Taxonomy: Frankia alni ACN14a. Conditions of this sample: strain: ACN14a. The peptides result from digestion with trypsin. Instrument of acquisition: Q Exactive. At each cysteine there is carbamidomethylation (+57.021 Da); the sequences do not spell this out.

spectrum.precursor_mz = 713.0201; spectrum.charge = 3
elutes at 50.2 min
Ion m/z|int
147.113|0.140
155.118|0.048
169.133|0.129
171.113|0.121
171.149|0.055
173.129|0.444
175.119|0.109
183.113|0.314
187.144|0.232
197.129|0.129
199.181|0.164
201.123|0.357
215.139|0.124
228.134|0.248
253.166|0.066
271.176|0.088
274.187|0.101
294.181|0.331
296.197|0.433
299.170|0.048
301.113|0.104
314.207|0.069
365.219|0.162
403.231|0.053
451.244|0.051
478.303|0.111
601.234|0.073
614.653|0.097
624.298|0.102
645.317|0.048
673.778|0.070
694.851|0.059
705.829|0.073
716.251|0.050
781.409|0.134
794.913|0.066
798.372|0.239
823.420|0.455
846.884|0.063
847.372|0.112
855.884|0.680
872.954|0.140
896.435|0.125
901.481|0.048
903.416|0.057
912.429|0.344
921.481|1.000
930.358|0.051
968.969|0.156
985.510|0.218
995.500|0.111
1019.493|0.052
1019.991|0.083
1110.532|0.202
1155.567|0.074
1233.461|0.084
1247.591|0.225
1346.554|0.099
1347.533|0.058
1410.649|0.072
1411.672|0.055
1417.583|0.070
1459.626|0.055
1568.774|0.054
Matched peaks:
| m/z | ion |
|---|---|
| 147.113 | y1 |
| 294.181 | y2 |
| 365.219 | y3 |
| 183.113 | y3++ |
| 478.303 | y4 |
| 781.409 | y7 |
| 896.435 | y8 |
| 995.500 | y9 |
| 1110.532 | y10 |
| 1247.591 | y11 |
| 624.298 | y11++ |
| 1410.649 | y12 |
| 705.829 | y12++ |
| 798.372 | y14++ |
| 855.884 | y15++ |
| 912.429 | y16++ |
| 968.969 | y17++ |
| 1019.493 | y18++ |
| 201.123 | b2 |
| 314.207 | b3 |
| 846.884 | y15-H2O++ |
| 847.372 | y15-NH3++ |
| 903.416 | y16-H2O++ |
| 296.197 | b3-H2O |
| 173.129 | a2 |
| 187.144 | internal TL-CO |
| 197.129 | internal TL-H2O |
| 215.139 | internal TL |
| 301.113 | internal DGQ |
| 1019.991 | y18++ isotope |
Plausible peptides:
1) VTLLDGQYHDVDSSELAFK (confidence 0.99)
Elemental formula: C95H145N23O33
Mass error: +0.4 ppm
Backbone bonds with an ion: 15 of 18
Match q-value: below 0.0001
Protein match: Elongation factor G (fusA, Q0RRS4)
Protein positions: 569-587
Organism: Frankia alni
Order not fixed by the main ion series: G6-Q7, S13-E15